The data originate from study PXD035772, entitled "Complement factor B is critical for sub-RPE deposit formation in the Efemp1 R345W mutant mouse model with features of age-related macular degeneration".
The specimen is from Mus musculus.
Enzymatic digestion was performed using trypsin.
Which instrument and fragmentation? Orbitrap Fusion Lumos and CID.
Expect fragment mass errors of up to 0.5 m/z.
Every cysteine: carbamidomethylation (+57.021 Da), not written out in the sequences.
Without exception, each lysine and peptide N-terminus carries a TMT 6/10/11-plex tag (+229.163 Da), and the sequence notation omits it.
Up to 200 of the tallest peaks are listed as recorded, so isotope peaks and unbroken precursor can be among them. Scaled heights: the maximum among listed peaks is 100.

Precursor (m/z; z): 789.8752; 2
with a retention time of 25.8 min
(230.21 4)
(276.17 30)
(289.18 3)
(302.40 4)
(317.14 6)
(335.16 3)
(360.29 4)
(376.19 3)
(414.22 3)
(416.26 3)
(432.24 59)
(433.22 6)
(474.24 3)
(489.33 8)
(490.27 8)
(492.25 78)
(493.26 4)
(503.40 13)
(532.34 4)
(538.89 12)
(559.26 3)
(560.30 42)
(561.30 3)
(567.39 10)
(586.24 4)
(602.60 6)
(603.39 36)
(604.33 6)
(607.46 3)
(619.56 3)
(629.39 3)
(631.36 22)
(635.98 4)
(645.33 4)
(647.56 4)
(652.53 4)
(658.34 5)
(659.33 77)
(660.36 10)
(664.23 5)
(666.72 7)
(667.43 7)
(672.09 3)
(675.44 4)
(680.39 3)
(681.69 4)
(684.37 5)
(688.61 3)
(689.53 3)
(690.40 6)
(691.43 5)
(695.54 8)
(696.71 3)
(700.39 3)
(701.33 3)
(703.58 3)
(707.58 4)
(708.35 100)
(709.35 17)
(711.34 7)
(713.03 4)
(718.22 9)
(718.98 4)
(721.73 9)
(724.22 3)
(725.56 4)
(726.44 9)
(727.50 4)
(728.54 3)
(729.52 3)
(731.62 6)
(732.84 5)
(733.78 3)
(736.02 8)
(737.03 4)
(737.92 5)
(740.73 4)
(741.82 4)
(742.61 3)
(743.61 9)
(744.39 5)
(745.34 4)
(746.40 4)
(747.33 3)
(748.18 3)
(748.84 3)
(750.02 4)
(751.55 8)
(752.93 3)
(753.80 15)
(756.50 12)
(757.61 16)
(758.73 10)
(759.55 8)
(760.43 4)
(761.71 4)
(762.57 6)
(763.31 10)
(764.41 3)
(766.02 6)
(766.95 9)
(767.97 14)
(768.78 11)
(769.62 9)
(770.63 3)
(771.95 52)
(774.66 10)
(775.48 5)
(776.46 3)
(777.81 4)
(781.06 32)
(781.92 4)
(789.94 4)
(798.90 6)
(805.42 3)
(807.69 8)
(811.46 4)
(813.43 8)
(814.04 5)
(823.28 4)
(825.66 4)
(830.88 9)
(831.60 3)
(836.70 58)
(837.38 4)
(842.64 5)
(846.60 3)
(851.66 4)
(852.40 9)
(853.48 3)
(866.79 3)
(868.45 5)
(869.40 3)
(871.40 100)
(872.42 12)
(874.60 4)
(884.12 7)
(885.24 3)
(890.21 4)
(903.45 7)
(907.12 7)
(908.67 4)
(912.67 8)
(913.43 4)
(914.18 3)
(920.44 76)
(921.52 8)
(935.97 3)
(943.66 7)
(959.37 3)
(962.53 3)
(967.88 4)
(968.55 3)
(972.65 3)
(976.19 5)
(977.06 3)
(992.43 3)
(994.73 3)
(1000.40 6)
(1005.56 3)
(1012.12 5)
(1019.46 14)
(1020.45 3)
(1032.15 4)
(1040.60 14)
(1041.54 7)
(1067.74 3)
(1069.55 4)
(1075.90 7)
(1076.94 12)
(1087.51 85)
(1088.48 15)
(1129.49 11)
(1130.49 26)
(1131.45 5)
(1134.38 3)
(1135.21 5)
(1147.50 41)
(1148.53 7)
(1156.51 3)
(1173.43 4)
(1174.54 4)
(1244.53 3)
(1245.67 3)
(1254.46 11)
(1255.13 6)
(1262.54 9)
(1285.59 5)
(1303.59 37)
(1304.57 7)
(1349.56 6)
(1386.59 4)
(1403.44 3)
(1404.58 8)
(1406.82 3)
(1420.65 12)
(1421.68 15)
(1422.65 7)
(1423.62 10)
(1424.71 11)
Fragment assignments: 871.40 b6 | 708.35 y6 | 1087.51 b8 | 492.25 y4 | 659.33 b4 | 920.44 y8 | 432.24 b2 | 560.30 b3 | 1147.50 y10 | 1303.59 b10 | 781.06 precursor-18^2+ | 276.17 y2 | 1130.49 y10-17 | 631.36 a4 | 709.35 y6 iso1 | 1088.48 b8 iso1 | 1019.46 y9 | 872.42 b6 iso1 | 756.50 b5 | 1129.49 y10-18 | 660.36 b4 iso1 | 1262.54 y11 | 1404.58 b11 | 921.52 y8 iso1 | 1148.53 y10 iso1 | 1304.57 b10 iso1 | 317.14 b1 | 433.22 b2 iso1 | 1131.45 y10-17 iso1 | 1285.59 b10-18 | 1069.55 b8-18 | 493.26 y4 iso1 | 532.34 a3 | 1386.59 b11-18 | 1156.51 b9-18 | 1020.45 y9 iso1 | 414.22 b2-18 | 1244.53 y11-18 | 289.18 a1 | 474.24 y4-18 | 561.30 b3 iso1
Proposed peptide: SDQVPDTDSETR
Certainty: 99%
Modifications: only the fixed ones; Formula: C60[13C]4H104N17[15N]O28; Theoretical neutral mass: 1577.7372 Da; Mass error: -0.9 ppm; Matched intensity: 50%; Bond coverage: 9 of 11; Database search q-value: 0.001; Organism: Mus musculus; Termini: one end was not made by the enzyme; Residues the ladder does not order: T7-D8, S9-E10